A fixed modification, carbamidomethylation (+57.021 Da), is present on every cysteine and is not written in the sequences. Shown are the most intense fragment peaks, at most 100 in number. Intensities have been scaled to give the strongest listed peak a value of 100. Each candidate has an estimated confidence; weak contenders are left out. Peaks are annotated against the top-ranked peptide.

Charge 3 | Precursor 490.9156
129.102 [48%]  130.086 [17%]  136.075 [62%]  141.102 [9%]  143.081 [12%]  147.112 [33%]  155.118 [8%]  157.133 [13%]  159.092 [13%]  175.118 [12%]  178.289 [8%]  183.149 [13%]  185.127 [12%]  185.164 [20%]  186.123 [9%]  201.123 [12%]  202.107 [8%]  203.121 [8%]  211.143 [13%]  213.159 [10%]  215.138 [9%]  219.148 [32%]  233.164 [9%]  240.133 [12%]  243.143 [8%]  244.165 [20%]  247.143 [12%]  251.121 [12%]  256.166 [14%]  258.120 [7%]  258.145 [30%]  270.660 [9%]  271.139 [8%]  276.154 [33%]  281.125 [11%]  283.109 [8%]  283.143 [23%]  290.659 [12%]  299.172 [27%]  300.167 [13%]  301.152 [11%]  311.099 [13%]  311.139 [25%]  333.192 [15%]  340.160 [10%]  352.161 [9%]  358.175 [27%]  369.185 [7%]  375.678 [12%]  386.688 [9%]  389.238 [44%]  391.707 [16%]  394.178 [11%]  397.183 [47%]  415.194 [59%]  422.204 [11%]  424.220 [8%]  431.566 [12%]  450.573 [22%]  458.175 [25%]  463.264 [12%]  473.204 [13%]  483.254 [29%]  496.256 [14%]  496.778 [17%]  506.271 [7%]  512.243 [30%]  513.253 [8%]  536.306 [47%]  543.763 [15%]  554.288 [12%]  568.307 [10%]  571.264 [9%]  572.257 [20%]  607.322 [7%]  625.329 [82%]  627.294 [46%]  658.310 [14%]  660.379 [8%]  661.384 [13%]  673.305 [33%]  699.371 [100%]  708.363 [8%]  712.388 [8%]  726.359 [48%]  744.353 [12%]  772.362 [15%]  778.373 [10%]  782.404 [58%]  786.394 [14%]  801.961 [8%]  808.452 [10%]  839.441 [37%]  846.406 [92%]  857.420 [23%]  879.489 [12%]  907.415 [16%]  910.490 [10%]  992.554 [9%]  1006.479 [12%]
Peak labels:
699.371,y5
846.406,y6
625.329,b5
136.075,Y immonium
415.194,b3
782.404,y6-CH4SO
129.102,y1-H2O
536.306,y4
397.183,b3-H2O
389.238,y3
276.154,y2
147.112,y1
258.145,y2-H2O
512.243,b4
458.175,M[Oxidation]YF internal
283.143,b2-NH3
130.086,y1-NH3
772.362,b6
300.167,b2
473.204,DPLM[Oxidation] internal
568.307,K[GG]DPL internal
386.688,b6 2+
708.363,b6-CH4SO
424.220,YFI internal
607.322,b5-H2O
Call: GK[GG]DPLM[Oxidation]YFIEK - confident
Modified residues: a diglycine remnant of ubiquitin on K2 and oxidation on M6
Theoretical neutral mass: 1469.7225 Da
Precursor error: +1.7 ppm
Intensity explained: 46%
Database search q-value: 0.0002
Species: Mus musculus
Neutral mass: 1469.725 Da

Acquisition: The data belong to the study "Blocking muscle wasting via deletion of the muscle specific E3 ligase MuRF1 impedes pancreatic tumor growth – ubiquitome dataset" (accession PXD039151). This sample is of Mus musculus origin. Sample details: material: tibialis anterior muscle (pooled); extract: diGly (K-ε-GG) ubiquitin remnant peptide enrichment. The protein sample was treated with trypsin for digestion. The instrument was Orbitrap Fusion Lumos, and the fragmentation method was HCD.